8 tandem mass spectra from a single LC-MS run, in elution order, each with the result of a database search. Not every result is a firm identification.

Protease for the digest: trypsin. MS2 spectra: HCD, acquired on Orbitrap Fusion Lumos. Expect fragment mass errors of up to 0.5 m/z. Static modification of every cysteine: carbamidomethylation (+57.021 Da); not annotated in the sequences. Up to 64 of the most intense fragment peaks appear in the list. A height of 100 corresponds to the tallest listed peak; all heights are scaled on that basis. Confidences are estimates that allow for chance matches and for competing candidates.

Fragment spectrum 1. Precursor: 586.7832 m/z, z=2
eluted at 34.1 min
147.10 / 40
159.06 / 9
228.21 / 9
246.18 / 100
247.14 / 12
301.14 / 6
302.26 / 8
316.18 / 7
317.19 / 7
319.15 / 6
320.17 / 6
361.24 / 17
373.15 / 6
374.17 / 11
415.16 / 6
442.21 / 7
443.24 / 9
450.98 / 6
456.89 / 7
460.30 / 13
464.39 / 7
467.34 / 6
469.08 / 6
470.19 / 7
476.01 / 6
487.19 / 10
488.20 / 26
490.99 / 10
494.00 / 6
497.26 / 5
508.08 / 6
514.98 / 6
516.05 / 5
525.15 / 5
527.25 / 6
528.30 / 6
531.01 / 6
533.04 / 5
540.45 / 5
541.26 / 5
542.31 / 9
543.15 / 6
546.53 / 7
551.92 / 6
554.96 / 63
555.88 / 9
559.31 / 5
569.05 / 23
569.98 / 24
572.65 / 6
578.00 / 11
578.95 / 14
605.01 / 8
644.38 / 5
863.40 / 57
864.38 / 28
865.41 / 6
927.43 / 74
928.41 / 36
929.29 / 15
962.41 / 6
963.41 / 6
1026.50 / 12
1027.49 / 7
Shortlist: not identified
Precursor neutral mass: 1171.552 Da

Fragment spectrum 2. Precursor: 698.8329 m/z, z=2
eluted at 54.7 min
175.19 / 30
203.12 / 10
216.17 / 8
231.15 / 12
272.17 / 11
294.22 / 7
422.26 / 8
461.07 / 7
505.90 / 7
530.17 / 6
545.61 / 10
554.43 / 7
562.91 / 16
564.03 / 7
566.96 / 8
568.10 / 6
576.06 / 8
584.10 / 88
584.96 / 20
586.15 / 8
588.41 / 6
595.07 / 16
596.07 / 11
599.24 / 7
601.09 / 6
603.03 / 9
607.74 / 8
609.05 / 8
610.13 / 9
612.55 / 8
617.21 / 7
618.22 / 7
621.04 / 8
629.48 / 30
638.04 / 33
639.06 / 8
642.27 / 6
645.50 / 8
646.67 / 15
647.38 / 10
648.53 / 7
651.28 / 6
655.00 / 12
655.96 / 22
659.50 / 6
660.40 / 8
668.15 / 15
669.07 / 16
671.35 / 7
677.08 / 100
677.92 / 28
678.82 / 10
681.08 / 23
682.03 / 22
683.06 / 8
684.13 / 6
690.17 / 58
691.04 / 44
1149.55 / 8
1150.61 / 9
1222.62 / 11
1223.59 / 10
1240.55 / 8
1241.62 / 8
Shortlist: no reliable match
Precursor neutral mass: 1395.651 Da

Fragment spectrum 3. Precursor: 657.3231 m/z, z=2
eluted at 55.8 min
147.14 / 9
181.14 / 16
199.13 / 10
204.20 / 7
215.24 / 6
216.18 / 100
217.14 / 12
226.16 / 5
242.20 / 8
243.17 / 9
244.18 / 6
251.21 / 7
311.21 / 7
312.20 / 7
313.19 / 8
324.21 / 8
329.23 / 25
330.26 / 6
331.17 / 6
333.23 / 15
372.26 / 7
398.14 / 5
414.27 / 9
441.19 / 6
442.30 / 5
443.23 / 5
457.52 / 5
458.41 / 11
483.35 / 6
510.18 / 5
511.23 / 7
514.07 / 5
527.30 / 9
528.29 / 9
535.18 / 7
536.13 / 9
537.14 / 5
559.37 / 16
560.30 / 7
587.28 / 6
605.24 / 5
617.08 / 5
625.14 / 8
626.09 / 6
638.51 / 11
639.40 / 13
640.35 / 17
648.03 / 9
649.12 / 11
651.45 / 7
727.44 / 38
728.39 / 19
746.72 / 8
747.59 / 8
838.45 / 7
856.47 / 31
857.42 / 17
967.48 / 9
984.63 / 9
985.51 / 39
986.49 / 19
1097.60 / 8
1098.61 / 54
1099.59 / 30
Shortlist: {"SQLQ(+0.98)EAPPEWK": "99%"}
Matched intensity: 62% | Precursor neutral mass: 1312.632 Da | Stretches of unproven order: S1-Q2, A6-P7, P8-E9
Labelled peaks:
147.14	y1
199.13	b2-NH3
216.18	b2
311.21	b3-H2O
329.23	b3
333.23	y2
441.19	b4-NH3
458.41	b4
559.37	y4
560.30	y4 isotope
587.28	b5
639.40	y5-NH3
640.35	b6-H2O
727.44	y6
728.39	y6 isotope
838.45	y7-H2O
856.47	y7
857.42	y7 isotope
967.48	y8-H2O
985.51	y8
986.49	y8 isotope
1098.61	y9
1099.59	y9 isotope

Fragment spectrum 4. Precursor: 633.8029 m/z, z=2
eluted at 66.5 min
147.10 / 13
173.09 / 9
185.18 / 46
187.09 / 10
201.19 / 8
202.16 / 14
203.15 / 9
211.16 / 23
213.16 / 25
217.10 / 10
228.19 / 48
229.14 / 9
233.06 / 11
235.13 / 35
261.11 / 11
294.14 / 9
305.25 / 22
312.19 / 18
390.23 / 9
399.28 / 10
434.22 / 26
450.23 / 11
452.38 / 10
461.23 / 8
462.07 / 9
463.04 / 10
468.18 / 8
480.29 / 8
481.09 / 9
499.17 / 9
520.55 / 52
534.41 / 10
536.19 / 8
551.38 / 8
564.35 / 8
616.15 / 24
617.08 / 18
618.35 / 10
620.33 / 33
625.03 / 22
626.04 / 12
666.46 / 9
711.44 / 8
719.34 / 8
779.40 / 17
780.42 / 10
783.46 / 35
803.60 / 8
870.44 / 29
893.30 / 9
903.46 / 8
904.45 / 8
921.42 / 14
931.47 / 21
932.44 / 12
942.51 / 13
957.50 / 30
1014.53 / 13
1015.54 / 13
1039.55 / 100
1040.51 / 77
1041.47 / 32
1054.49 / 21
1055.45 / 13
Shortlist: {"VLVDHFGYTTD": "99%"}
Matched intensity: 25% | Precursor neutral mass: 1265.591 Da | Peptide ends: one end was not made by the enzyme | Stretches of unproven order: V1-L2, D4-H5, T10-D11
Labelled peaks:
185.18	a2
213.16	b2
217.10	y2-H2O
235.13	y2
294.14	b3-H2O
312.19	b3
399.28	a4
499.17	y4
564.35	b5
625.03	parent-H2O 2+
711.44	b6
903.46	a8
931.47	b8
932.44	b8 isotope
1014.53	b9-H2O
1054.49	y9
1055.45	y9 isotope

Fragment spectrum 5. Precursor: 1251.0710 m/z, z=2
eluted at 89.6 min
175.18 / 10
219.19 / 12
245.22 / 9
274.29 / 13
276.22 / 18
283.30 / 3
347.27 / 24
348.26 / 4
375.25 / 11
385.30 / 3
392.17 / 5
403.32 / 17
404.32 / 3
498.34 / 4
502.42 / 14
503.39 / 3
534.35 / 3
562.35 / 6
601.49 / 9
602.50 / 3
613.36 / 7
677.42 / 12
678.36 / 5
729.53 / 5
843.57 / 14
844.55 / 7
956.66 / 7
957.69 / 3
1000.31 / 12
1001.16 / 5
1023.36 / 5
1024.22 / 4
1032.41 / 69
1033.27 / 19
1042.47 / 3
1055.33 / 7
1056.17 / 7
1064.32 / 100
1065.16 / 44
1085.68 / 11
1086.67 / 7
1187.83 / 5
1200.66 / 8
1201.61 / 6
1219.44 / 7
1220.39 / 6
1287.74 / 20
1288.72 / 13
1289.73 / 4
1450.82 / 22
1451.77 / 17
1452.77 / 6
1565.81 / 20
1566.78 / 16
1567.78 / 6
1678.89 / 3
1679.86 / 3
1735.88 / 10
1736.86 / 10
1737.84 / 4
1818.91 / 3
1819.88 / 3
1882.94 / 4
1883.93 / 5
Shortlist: {"AM(+15.99)GVPM(+31.99)MGLDYSDEINQVVEVR": "45%", "AM(+15.99)GVPMM(+31.99)GLDYSDEINQVVEVR": "45%"}
The site of the modification is ambiguous.
Precursor neutral mass: 2500.127 Da
Labelled peaks, assuming the first:
175.18	y1
219.19	b2
274.29	y2
276.22	b3
347.27	a4
375.25	b4
385.30	y3-H2O
403.32	y3
404.32	y3 isotope
502.42	y4
503.39	y4 isotope
601.49	y5
602.50	y5 isotope
729.53	y6
843.57	y7
844.55	y7 isotope
956.66	y8
957.69	y8 isotope
1064.32	y18 2+
1085.68	y9
1086.67	y9 isotope
1200.66	y10
1201.61	y10 isotope
1287.74	y11
1288.72	y11 isotope
1450.82	y12
1451.77	y12 isotope
1565.81	y13
1566.78	y13 isotope
1678.89	y14
1679.86	y14 isotope
1735.88	y15
1736.86	y15 isotope
1882.94	b17-H2O
1883.93	b17-NH3

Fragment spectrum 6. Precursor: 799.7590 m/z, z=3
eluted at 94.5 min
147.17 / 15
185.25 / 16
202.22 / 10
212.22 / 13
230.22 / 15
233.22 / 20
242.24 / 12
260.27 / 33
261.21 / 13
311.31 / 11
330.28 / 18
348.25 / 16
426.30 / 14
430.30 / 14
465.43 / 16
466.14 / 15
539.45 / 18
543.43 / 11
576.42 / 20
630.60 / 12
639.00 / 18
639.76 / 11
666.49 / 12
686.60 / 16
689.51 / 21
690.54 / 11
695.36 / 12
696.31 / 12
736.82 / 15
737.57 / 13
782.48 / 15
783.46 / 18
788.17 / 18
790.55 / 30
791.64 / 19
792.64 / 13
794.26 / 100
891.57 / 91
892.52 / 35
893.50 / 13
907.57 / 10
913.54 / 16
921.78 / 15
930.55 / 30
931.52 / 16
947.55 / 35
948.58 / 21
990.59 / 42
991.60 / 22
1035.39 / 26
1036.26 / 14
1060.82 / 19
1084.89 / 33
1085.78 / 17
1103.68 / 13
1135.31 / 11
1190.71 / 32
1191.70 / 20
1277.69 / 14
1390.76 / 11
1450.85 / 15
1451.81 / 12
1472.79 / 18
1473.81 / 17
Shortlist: no reliable match
Precursor neutral mass: 2396.255 Da

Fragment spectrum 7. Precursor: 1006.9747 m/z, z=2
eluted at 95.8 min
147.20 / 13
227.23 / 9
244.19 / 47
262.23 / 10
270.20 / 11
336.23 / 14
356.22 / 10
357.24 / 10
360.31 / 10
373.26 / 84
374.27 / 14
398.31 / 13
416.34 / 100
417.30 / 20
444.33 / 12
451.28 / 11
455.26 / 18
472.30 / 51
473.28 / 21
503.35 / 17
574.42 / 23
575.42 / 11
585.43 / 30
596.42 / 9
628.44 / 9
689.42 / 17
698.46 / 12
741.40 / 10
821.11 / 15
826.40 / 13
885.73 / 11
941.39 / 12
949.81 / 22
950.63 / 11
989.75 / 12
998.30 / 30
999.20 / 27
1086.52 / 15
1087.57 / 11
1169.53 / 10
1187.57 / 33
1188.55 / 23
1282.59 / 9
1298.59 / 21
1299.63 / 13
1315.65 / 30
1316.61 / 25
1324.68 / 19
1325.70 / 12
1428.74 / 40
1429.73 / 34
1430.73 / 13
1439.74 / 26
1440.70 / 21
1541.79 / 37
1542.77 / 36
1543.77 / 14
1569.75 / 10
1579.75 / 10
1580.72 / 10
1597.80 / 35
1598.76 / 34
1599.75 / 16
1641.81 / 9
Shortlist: {"DQEVLLQTFLDDASPGDK plus a sodium ion in place of a proton (+21.982 Da), site not determined": "90%"}
Precursor neutral mass: 2011.935 Da
Labelled peaks:
147.20	y1
227.23	b2-NH3
244.19	b2
262.23	y2
356.22	b3-NH3
373.26	b3
374.27	b3 isotope
398.31	y4-H2O
416.34	y4
417.30	y4 isotope
444.33	a4
455.26	b4-NH3
472.30	b4
473.28	b4 isotope
503.35	y5
574.42	y6
575.42	y6 isotope
585.43	b5
689.42	y7
698.46	b6
821.11	y15 2+
826.40	y8
885.73	y16 2+
949.81	y17 2+
998.30	parent-H2O 2+
1086.52	y10
1087.57	y10 isotope
1169.53	y11-H2O
1187.57	y11
1188.55	y11 isotope
1298.59	y12-NH3
1299.63	y12-NH3 isotope
1315.65	y12
1316.61	y12 isotope
1324.68	b11
1325.70	b11 isotope
1428.74	y13
1429.73	y13 isotope
1439.74	b12
1440.70	b12 isotope
1541.79	y14
1542.77	y14 isotope
1579.75	b14-H2O
1580.72	b14-H2O isotope
1597.80	b14
1598.76	b14 isotope

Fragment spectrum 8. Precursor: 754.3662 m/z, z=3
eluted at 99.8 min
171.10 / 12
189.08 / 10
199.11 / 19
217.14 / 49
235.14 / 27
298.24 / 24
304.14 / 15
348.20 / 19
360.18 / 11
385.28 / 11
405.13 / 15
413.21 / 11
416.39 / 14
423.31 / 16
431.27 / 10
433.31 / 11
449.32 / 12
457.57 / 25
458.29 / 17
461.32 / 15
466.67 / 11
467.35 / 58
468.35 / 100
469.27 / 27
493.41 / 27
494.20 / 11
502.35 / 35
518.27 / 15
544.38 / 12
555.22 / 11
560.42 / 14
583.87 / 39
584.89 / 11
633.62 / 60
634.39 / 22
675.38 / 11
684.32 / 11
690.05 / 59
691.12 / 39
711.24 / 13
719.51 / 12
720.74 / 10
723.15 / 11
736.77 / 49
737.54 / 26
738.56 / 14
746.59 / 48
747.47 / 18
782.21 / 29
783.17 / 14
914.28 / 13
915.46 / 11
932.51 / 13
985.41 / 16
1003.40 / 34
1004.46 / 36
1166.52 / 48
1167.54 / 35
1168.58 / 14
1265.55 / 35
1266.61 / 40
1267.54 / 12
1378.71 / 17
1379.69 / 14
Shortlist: {"APSAEVEM(+15.99)TAYVLLAYLTSES": "90%"}
Matched intensity: 41% | Precursor neutral mass: 2260.077 Da | Peptide ends: one end was not made by the enzyme | Stretches of unproven order: A1-V6, M8-T9, Y16-L17, T18-S19, E20-S21
Labelled peaks:
235.14	y2
304.14	y3-H2O
405.13	y4-H2O
423.31	y4
493.41	b10-H2O 2+
502.35	b10 2+
518.27	y5-H2O
555.22	b6
583.87	b11 2+
633.62	b12 2+
684.32	b7
690.05	b13 2+
746.59	b14 2+
782.21	b15 2+
932.51	b9
985.41	b10-H2O
1003.40	b10
1166.52	b11
1167.54	b11 isotope
1265.55	b12
1378.71	b13
1379.69	b13 isotope